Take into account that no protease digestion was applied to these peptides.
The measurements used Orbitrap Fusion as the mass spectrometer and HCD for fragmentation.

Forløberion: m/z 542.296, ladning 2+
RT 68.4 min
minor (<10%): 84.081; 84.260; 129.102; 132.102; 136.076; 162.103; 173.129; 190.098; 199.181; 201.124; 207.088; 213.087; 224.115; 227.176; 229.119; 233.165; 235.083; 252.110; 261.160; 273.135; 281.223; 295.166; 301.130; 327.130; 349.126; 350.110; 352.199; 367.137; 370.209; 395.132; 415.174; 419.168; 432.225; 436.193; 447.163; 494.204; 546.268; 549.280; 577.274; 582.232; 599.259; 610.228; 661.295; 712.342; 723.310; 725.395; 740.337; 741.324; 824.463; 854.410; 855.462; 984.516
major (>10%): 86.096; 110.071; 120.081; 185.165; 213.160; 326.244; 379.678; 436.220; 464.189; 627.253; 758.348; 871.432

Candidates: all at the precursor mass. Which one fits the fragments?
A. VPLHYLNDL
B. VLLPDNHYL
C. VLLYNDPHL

VLLPDNHYL, listed as B. b and y ions matched to peaks: 2 for A, 12 for B and 8 for C.

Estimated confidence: firm, 99%
Explained peaks: 758.35: y6, 213.16: b2, 185.17: a2, 86.10: imm. L/I, 871.43: y7, 326.24: b3, 436.22: y7^2, 110.07: imm. H, 379.68: y6^2, 627.25: internal PDNHY, 464.19: internal PDNH, 136.08: imm. Y, 252.11: internal NH, 327.13: internal PDN, 741.32: y6-NH3, 740.34: y6-H2O, 432.23: y3, 661.30: y5, 546.27: y4, 132.10: y1, 984.52: y8, 301.13: internal HY, 367.14: internal DNH, 213.09: internal PD, 273.14: internal HY-CO, 224.12: internal NH-CO, 199.18: internal LL-CO, 295.17: y2, 854.41: y7-NH3, 415.17: internal NHY, 227.18: internal LL